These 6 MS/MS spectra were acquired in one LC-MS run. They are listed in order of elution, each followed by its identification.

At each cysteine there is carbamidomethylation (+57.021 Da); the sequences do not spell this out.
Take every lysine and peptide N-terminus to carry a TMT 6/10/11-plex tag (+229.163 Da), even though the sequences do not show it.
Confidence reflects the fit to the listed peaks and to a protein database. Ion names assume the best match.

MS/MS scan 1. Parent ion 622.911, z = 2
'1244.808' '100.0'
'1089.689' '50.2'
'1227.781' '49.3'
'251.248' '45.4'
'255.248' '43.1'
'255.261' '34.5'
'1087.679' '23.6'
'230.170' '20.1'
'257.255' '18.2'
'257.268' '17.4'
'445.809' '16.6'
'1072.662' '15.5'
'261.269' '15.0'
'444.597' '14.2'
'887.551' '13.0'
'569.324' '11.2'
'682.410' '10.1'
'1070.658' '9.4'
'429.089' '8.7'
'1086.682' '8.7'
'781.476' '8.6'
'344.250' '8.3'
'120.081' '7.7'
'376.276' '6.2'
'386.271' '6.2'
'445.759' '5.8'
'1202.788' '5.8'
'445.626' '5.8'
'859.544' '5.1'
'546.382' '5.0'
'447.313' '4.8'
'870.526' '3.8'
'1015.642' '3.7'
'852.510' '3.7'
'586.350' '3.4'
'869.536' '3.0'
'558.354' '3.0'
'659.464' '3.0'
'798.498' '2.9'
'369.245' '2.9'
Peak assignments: y1 = 376.28, y2 = 447.31, y3 = 546.38, y4 = 659.46, y6 = 859.54, b1 = 386.27, b3 = 586.35, b5 = 798.50, b6 = 869.54, b3-NH3 = 569.32, b4-NH3 = 682.41, b5-NH3 = 781.48, b6-NH3 = 852.51, a3 = 558.35, precursor = 1244.81, tag ion = 230.17
Proposed peptide: RAEIVAK
P(correct): 90%
Order taken from the database: A2-E3

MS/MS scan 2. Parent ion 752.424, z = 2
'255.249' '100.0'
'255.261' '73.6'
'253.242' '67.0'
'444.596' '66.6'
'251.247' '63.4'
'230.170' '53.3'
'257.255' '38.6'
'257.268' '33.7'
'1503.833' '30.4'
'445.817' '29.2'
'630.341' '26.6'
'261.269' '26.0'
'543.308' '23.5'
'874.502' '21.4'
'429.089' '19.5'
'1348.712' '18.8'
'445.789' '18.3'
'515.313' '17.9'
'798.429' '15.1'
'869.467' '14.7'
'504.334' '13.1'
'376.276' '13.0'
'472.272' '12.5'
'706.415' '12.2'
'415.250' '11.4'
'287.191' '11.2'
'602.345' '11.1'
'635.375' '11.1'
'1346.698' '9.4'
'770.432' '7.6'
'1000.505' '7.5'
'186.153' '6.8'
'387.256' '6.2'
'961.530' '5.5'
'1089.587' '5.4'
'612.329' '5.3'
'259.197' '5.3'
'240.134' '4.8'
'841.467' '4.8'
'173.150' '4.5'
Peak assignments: y1 = 376.28, y2 = 504.33, y3 = 635.38, y4 = 706.42, y6 = 874.50, y7 = 961.53, y9 = 1089.59, b1 = 287.19, b2 = 415.25, b3 = 472.27, b4 = 543.31, b5 = 630.34, b7 = 798.43, b8 = 869.47, b9 = 1000.51, b5-H2O = 612.33, a1 = 259.20, a2 = 387.26, a4 = 515.31, a5 = 602.35, a7 = 770.43, a8 = 841.47, precursor = 1503.83, internal PAA = 240.13, tag ion = 230.17
Proposed peptide: GQGASPAAMQK
P(correct): 99%
Organism: Cyprinodon variegatus; Order taken from the database: P6-A7

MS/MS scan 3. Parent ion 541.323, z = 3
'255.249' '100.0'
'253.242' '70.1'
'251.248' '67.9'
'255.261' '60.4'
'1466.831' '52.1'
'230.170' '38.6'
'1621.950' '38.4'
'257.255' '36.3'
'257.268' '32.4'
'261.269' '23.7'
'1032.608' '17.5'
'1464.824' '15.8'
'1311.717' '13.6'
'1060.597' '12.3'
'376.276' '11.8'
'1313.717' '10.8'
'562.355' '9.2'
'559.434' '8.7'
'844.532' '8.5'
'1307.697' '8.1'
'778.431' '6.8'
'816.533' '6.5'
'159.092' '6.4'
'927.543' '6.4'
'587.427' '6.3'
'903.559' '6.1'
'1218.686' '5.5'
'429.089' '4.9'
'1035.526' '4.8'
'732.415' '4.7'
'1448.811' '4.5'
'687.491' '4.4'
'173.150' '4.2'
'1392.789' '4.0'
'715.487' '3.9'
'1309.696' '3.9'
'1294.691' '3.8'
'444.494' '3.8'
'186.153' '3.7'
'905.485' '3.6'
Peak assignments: y1 = 376.28, y2 = 562.36, y4 = 778.43, y6 = 1035.53, b1 = 587.43, b2 = 715.49, b3 = 844.53, b5 = 1060.60, a1 = 559.43, a2 = 687.49, a3 = 816.53, a5 = 1032.61, precursor = 1621.95, W immonium = 159.09, tag ion = 230.17
Proposed peptide: KQESEWK
P(correct): 90%
Order taken from the database: S4-E5

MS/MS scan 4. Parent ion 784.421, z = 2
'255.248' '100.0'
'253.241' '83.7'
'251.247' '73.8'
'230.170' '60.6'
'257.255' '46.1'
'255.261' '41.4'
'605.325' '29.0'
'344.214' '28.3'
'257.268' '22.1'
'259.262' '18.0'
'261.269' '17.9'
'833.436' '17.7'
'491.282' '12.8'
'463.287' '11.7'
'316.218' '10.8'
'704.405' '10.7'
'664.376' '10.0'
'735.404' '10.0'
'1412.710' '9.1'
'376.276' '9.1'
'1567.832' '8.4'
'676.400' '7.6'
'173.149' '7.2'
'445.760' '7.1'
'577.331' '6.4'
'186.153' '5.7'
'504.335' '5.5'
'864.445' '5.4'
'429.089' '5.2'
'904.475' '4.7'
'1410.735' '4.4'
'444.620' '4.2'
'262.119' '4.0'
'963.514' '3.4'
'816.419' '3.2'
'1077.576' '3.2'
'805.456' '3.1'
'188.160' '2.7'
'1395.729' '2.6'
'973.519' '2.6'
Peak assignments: y1 = 376.28, y2 = 504.34, y4 = 735.40, y5 = 864.45, y6 = 963.51, b1 = 344.21, b2 = 491.28, b3 = 605.33, b5 = 833.44, b6 = 904.48, a1 = 316.22, a2 = 463.29, a3 = 577.33, precursor = 1567.83, tag ion = 230.17
Proposed peptide: NFNVEACQK
P(correct): 99%
Organism: Cyprinodon variegatus; Order taken from the database: none

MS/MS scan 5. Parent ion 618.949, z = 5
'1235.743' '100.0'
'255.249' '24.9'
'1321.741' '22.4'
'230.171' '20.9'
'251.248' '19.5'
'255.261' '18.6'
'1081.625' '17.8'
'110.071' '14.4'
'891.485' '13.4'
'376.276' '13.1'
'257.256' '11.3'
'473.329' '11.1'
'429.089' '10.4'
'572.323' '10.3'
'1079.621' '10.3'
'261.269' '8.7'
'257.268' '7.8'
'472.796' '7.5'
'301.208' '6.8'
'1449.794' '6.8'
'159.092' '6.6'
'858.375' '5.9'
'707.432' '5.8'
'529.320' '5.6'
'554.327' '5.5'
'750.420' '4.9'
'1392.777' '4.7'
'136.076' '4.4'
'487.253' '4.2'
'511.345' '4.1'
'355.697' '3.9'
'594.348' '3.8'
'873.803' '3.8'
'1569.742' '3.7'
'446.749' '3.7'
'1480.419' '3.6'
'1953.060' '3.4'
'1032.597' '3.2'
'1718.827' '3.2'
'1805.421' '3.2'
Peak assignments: y1 = 376.28, y2 = 473.33, b4^2 = 472.80, b5^2 = 554.33, b7 = 1321.74, b8 = 1392.78, b9 = 1449.79, H immonium = 110.07, Y immonium = 136.08, tag ion = 230.17
Proposed peptide: DKIEYVDAGTPITNTHYIGAPK
P(correct): 90%
Organism: Cyprinodon variegatus; Order taken from the database: D1-E4, V6-D7, T10-A20

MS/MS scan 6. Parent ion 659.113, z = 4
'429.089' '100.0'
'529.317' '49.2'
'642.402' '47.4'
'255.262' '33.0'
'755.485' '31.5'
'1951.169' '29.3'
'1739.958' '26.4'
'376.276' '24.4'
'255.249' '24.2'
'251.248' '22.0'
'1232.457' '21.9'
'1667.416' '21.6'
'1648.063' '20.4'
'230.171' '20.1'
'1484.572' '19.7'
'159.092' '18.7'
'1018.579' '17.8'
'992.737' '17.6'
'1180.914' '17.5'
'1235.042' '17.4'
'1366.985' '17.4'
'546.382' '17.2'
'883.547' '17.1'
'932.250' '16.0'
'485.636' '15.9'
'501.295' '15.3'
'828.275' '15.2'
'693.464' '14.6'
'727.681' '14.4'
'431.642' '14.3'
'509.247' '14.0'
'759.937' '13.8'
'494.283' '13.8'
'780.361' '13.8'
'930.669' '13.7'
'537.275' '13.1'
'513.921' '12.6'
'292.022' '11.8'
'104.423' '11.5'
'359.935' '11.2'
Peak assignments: y1 = 376.28, y3 = 546.38, b3 = 529.32, b4 = 642.40, b5 = 755.49, b6 = 883.55, tag ion = 230.17
Proposed peptide: AVELLQQFSEQNPESASGIK
P(correct): 90%
Organism: Cyprinodon variegatus; Order taken from the database: A1-E3, Q7-S17, G18-I19

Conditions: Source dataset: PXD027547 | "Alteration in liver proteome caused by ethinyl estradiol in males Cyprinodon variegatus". The sample analysed here came from Cyprinodon variegatus. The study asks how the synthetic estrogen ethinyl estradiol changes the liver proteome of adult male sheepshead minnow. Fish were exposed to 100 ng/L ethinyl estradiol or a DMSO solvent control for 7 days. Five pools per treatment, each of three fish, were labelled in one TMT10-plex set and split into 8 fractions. Liver proteins extracted in urea/thiourea/CHAPS by sonication, acetone precipitated, trypsin digested, TMT10-plex labelled, pooled, high-pH reversed-phase fractionated into 8 fractions; nanoLC (EASY-nLC) ESI-MS/MS on LTQ Orbitrap Elite. Recorded for this sample: run type: fraction series; material: liver; sex: male; TMT mix: 5 ethinyl estradiol 100 ng/L pools and 5 solvent control (DMSO) pools; time: 7 days exposure. Digestion of the proteins employed trypsin. Instrument = LTQ Orbitrap Elite.